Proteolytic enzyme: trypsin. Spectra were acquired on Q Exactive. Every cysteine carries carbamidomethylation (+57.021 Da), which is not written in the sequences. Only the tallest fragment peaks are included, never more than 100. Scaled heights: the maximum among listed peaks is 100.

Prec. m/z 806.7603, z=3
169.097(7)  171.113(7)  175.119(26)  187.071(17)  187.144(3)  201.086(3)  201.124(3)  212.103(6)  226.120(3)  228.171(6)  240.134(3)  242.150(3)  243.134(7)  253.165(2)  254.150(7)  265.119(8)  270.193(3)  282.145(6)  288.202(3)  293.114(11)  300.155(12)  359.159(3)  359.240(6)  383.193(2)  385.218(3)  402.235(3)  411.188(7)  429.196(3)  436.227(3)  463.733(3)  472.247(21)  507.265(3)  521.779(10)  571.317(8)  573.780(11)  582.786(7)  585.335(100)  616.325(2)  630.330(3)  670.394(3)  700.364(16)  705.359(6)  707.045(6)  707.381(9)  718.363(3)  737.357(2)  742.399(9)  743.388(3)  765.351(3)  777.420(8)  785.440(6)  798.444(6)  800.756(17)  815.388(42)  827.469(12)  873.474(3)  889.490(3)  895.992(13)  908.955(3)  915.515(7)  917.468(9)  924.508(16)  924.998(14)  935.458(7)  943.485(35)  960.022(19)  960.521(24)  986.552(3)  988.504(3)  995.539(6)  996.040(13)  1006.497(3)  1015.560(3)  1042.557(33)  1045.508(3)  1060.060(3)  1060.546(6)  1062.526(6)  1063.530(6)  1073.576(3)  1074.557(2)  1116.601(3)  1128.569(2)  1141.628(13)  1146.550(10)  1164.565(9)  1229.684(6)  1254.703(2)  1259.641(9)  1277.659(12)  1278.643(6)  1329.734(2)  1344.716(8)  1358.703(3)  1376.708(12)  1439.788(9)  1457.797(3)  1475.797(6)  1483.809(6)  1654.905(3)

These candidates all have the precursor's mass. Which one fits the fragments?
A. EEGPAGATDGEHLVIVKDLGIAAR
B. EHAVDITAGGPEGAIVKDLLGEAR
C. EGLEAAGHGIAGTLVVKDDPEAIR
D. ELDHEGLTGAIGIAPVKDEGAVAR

(C)

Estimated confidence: 99%
Assignments:
171.113 internal GL
175.119 y1
187.071 b2
201.086 internal EA
228.171 internal VK
242.150 internal GIA
243.134 internal LE
270.193 y2-H2O
282.145 b3-H2O
288.202 y2
300.155 b3
359.159 internal KDD
359.240 y3
411.188 b4-H2O
429.196 b4
463.733 y8-NH3(2+)
472.247 y8(2+)
521.779 y9(2+)
571.317 y10(2+)
573.780 b13-H2O(2+)
582.786 b13(2+)
585.335 y5
630.330 b14-H2O(2+)
700.364 y6
707.045 y21(3+)
707.381 y21(3+) M+1
737.357 a8
765.351 b8
800.756 precursor-H2O(3+)
815.388 y7
827.469 y16(2+)
895.992 y17(2+)
908.955 b19-NH3(2+)
917.468 b19(2+)
924.508 y18(2+)
935.458 b10
943.485 y8
960.022 y19(2+)
960.521 y19(2+) M+1
995.539 y20(2+)
996.040 y20(2+) M+1
1006.497 b11
1042.557 y9
1045.508 b12-H2O
1060.060 y21(2+)
1063.530 b12
1116.601 y22(2+)
1141.628 y10
1146.550 b13-H2O
1164.565 b13
1254.703 y11
1259.641 b14-H2O
1277.659 b14
1358.703 b15-H2O
1376.708 b15
1475.797 b16
1483.809 y14